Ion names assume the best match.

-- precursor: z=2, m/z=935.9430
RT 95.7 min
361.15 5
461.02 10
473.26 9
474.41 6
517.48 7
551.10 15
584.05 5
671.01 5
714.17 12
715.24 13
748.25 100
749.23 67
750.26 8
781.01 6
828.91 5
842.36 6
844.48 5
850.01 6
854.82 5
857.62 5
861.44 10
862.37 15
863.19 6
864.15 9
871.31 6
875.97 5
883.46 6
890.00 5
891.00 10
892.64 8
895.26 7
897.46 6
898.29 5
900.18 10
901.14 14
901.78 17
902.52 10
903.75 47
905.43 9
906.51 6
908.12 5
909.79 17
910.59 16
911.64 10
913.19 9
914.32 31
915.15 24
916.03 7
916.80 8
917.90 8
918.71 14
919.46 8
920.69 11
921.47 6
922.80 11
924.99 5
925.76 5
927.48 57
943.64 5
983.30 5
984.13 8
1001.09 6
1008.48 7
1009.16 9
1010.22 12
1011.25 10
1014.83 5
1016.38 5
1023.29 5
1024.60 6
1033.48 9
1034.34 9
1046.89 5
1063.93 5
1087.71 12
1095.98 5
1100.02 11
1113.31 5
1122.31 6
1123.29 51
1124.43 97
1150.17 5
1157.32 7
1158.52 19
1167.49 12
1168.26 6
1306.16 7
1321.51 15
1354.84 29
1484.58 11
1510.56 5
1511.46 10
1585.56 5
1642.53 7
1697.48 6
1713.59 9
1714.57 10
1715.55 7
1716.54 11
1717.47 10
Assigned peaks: y2 (361.15) | y5 (748.25) | y7 (1010.22) | y8 (1157.32) | b3 (551.10) | b4 (714.17) | b5 (861.44) | b6 (1008.48) | b7 (1123.29) | b10 (1510.56)
Candidates:
1. [+229.1629]-GTYYFFDC[+57.0215]LNWR	very high
Molecular formula: C86[13C]4H120N19[15N]O22S
Precursor error: +0.2 ppm
Explained intensity: 18%
Bond coverage: 6 of 11
Source protein: CCR4-NOT transcription complex subunit 2 (Cnot2, Q8C5L3)
Precursor neutral mass: 1869.871 Da
Order not fixed by the main ion series: G1-Y3, C8-N10, W11-R12

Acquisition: Derived from Mus musculus. Protein cleavage by trypsin. The fragments were produced by CID. Fragments were measured at unit resolution, so match them within 0.5 m/z.